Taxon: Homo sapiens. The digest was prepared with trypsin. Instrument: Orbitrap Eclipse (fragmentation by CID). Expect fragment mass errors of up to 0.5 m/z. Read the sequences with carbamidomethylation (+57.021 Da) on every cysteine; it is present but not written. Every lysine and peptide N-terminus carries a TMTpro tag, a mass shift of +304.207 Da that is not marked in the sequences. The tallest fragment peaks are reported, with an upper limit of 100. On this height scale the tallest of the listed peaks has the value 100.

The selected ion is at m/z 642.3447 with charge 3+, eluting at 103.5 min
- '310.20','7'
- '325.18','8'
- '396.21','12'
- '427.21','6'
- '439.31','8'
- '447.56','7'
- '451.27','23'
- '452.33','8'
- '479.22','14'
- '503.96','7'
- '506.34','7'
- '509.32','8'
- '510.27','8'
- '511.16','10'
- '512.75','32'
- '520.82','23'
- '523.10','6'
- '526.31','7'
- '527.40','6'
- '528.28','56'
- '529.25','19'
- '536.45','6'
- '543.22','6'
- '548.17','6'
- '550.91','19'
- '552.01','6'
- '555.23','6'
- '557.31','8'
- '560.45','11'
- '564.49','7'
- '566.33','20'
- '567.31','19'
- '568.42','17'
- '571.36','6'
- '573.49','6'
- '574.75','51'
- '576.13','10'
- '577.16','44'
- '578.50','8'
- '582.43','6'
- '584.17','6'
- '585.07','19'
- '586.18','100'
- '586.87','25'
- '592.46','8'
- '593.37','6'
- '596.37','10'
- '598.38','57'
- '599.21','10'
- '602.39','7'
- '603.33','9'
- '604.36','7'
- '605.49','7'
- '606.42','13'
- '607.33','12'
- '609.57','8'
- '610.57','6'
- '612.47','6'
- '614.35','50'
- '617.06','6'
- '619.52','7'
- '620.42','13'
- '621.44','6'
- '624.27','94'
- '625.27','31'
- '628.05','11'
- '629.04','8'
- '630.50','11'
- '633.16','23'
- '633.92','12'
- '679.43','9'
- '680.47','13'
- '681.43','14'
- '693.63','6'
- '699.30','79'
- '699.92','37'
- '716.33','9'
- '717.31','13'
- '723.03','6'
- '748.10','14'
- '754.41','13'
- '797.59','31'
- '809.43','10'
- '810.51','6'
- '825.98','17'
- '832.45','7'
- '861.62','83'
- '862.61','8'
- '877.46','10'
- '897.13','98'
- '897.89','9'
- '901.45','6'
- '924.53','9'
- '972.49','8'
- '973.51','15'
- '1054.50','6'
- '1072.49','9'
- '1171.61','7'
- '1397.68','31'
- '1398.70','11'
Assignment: LAMQEFM[+15.9949]ILPVGAAN [good]
Formula: C80[13C]7H142N18[15N]2O24S2
Precursor mass error: -0.0 ppm
Bond coverage: 10 of 14
Protein match: Alpha-enolase (ENO1, P06733)
Protein's organism: Homo sapiens
Neutral mass: 1924.012 Da
Termini: one end was not made by the enzyme
Assignments: 586.18: b7(2+) | 897.13: b14(2+) | 861.62: b13(2+) | 699.30: b9(2+) | 528.28: y6 | 577.16: b7-H2O(2+) | 797.59: b11(2+) | 1397.68: b9 | 529.25: y6 M+1 | 825.98: b12(2+) | 748.10: b10(2+) | 754.41: y8 | 620.42: b3 | 1398.70: b9 M+1 | 877.46: b5 | 511.16: y6-NH3 | 592.46: a3 | 510.27: y6-H2O | 1171.61: b7 | 602.39: b3-H2O | 901.45: y9 | 621.44: b3 M+1